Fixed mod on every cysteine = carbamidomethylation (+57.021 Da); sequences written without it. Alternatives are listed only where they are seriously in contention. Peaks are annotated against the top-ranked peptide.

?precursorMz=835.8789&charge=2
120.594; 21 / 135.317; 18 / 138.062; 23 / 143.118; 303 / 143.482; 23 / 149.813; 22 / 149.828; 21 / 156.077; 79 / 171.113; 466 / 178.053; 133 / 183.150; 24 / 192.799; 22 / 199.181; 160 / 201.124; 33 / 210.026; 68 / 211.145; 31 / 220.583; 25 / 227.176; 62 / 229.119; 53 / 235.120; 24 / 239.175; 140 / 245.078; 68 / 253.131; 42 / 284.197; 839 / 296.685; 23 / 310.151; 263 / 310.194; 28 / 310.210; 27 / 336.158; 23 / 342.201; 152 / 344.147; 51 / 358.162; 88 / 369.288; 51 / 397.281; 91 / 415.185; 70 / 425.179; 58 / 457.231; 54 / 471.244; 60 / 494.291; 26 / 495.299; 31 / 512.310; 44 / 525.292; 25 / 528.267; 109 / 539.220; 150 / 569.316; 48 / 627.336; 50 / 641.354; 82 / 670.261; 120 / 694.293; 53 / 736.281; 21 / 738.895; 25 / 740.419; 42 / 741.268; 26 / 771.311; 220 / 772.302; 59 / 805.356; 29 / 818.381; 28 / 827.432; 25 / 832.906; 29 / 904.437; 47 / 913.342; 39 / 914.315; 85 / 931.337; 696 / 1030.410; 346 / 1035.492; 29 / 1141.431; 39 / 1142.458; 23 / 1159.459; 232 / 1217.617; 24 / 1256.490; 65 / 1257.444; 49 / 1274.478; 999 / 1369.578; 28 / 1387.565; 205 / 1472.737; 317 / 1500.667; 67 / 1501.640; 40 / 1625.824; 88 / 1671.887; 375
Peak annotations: 156.077 = y1 +H, 253.131 = y2 +P, 310.151 = y3 +G, 425.179 = y4 +D, 539.220 = y5 +N, 670.261 = y6 +M, 771.311 = y7 +T, 931.337 = y8 +C, 1030.410 = y9 +V, 1159.459 = y10 +E, 1274.478 = y11 +D, 1387.565 = y12 +I, 694.293 = y12++, 171.113 = b2 +AV, 284.197 = b3 +L, 397.281 = b4 +I, 512.310 = b5 +D, 641.354 = b6 +E, 740.419 = b7 +V, 235.120 = y2-H2O, 914.315 = y8-NH3, 1141.431 = y10-H2O, 1257.444 = y11-NH3, 143.118 = a2, 369.288 = a4, 199.181 = int. LI-CO, 201.124 = int. ID-CO, 227.176 = int. LI, 229.119 = int. ID, 245.078 = int. DE, 342.201 = int. LID, 344.147 = int. DEV, 358.162 = int. IDE, 457.231 = int. IDEV, 471.244 = int. LIDE
Candidate peptides:
  AVLIDEVCTMNDGPH [0.99]
Modifications: only the fixed ones | Formula: C69H111N19O25S2 | Mass error: -0.4 ppm | Matched intensity: 72% | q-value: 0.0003 | Source protein: Pumilio homolog 1 (PUM1, Q14671) | Peptide ends: one end was not made by the enzyme | Stretches of unproven order: A1-V2

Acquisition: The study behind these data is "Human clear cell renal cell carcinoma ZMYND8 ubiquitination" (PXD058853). Sampled organism(s): Homo sapiens. The sample: strain: HEK293T; material: cell lysate immunoprecipitate; genotype: overexpression of tagged ZMYND8, ubiquitin and SPOP. The digest was prepared with trypsin. Spectra from LTQ Orbitrap Elite. Where isotope peaks gave a fragment's charge, it was converted to its singly charged m/z.